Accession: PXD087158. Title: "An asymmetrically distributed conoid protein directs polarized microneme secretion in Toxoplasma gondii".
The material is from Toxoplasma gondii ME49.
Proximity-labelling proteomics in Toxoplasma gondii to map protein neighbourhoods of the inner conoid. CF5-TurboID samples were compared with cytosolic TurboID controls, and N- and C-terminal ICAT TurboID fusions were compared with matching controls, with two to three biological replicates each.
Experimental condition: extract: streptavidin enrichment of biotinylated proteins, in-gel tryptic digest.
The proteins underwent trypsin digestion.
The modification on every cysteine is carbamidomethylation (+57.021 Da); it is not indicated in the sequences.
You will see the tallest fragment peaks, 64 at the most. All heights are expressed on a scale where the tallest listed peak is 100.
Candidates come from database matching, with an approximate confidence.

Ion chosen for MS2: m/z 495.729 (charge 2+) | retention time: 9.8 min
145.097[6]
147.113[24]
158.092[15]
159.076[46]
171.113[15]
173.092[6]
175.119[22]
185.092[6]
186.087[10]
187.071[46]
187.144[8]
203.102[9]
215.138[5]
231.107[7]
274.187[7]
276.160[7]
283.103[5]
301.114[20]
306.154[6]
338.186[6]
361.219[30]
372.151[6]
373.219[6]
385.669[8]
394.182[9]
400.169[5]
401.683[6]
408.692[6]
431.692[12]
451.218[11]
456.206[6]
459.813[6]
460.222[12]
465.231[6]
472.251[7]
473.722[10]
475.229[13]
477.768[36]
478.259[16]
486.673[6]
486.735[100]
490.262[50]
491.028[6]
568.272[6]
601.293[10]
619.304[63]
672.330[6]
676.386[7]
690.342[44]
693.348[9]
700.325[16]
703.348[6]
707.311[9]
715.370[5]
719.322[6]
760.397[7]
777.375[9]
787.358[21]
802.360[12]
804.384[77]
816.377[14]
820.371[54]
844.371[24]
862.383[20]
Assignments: y1 +R at 175.119, y2 +V at 274.187, y3 +S at 361.219, y4 +E at 490.262, y5 +E at 619.304, y6 +A at 690.342, y7 +N at 804.384, b2 +GE at 187.071, b3 +N at 301.114, b4 +A at 372.151, y1-NH3 at 158.092, y4-H2O at 472.251, y5-H2O at 601.293, y6-H2O at 672.330, y7-NH3 at 787.358, y7-NH3++ at 394.182, b3-H2O at 283.103, a2 at 159.076, int(NA) at 186.087
Proposed sequence: GENAEESVR
Probability: 99%
Other contenders: nothing close
PTMs: none | Calculated monoisotopic mass: 989.4414 Da | Cleavages seen: 7 of 8 | Species: Toxoplasma gondii | Measured neutral mass: 989.443 Da